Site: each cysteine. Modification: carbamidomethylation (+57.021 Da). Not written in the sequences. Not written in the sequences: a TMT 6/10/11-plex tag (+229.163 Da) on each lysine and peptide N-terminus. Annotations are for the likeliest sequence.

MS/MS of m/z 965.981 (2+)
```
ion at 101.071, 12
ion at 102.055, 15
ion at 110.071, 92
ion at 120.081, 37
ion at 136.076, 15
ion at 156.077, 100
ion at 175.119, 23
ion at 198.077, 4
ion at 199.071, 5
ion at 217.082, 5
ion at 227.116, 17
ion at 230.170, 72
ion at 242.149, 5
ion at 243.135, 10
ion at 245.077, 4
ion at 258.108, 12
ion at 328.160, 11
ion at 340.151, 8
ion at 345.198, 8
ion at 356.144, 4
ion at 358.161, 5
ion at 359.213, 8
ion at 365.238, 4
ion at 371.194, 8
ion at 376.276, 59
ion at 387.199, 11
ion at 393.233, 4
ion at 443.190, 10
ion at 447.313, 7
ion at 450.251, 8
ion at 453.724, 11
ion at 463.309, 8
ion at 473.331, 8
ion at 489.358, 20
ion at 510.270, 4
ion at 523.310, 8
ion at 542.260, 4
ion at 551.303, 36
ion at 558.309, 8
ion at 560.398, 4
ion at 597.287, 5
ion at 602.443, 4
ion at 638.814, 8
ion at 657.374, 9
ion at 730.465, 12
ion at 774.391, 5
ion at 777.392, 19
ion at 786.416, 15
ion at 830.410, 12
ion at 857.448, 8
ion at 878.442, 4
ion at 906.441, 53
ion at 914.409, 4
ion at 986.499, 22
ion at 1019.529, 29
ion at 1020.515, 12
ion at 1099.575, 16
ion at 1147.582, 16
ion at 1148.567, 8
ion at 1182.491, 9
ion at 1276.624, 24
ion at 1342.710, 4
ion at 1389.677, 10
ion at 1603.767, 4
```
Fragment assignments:
y1 156.08
y2 227.12
y3 328.16
y4 443.19
y5 542.26
b1 393.23
b2 450.25
b3 551.30
b5 777.39
b6 906.44
b7 1019.53
b8 1147.58
b9 1276.62
a1 365.24
a3 523.31
a6 878.44
int(DT-H2O) 199.07
int(DT) 217.08
int(LQ) 242.15
int(EL) 243.14
int(QE) 258.11
int(PEE) 356.14
int(ELQ) 371.19
int(PEELQ) 597.29
imm Q 101.07
imm E 102.06
imm H 110.07
imm Y 136.08
whole tag 230.17
Candidates:
#1 YGTPEELQELVDTAH [0.99]
Formula: C82[13C]4H132N19[15N]O30; Intensity explained: 60%; Backbone bonds with an ion: 13 of 14; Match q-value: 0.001; Residues the ladder does not order: P4-E5

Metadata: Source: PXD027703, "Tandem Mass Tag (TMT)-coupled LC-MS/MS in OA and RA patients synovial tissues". Sample species: Homo sapiens. Digest: trypsin. Spectra from Q Exactive, fragmentation method HCD.